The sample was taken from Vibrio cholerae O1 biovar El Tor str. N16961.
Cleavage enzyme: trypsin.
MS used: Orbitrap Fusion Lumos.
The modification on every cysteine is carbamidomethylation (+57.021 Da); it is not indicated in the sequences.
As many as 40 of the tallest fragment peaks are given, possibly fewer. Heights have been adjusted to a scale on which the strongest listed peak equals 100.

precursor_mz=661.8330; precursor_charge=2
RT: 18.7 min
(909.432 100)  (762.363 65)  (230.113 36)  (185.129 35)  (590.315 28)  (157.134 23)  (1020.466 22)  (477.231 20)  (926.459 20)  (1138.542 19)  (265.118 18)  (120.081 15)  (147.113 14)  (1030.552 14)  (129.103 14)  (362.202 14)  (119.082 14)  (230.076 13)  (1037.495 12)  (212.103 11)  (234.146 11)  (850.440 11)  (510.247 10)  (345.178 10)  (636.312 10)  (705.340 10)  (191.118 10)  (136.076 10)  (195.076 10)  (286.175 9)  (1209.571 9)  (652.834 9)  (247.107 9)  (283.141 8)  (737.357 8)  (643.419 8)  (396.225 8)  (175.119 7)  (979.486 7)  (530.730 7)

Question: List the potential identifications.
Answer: LATQFGDLDQSK
How sure: 0.99
Lower-ranked matches: none

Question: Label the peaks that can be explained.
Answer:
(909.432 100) [y8]  (762.363 65) [y7]  (230.113 36) [internal TQ]  (185.129 35) [b2]  (590.315 28) [y5]  (157.134 23) [a2]  (1020.466 22) [y9-NH3]  (477.231 20) [y4]  (926.459 20) [unassigned]  (1138.542 19) [y10]  (265.118 18) [unassigned]  (120.081 15) [imm. F]  (147.113 14) [y1]  (1030.552 14) [unassigned]  (129.103 14) [y1-H2O]  (362.202 14) [y3]  (119.082 14) [unassigned]  (230.076 13) [unassigned]  (1037.495 12) [y9]  (212.103 11) [internal TQ-H2O]  (234.146 11) [y2]  (850.440 11) [unassigned]  (510.247 10) [y9-H2O^2+]  (345.178 10) [y3-NH3]  (636.312 10) [unassigned]  (705.340 10) [y6]  (191.118 10) [unassigned]  (136.076 10) [unassigned]  (195.076 10) [unassigned]  (286.175 9) [b3]  (1209.571 9) [y11]  (652.834 9) [p-H2O^2+]  (247.107 9) [unassigned]  (283.141 8) [unassigned]  (737.357 8) [unassigned]  (643.419 8) [unassigned]  (396.225 8) [b4-H2O]  (175.119 7) [unassigned]  (979.486 7) [unassigned]  (530.730 7) [unassigned]

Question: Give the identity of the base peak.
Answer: At m/z 909.432 the ion is y8, which denotes the last 8 residues (FGDLDQSK), charge 1+.

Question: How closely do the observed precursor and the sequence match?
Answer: Using the theoretical m/z of 661.8330, one obtains an error of 0.0 ppm.

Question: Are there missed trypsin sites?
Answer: Zero missed sites.

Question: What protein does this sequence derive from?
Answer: tRNA sulfurtransferase (thiI, Q9KTK8), residues 440 to 451.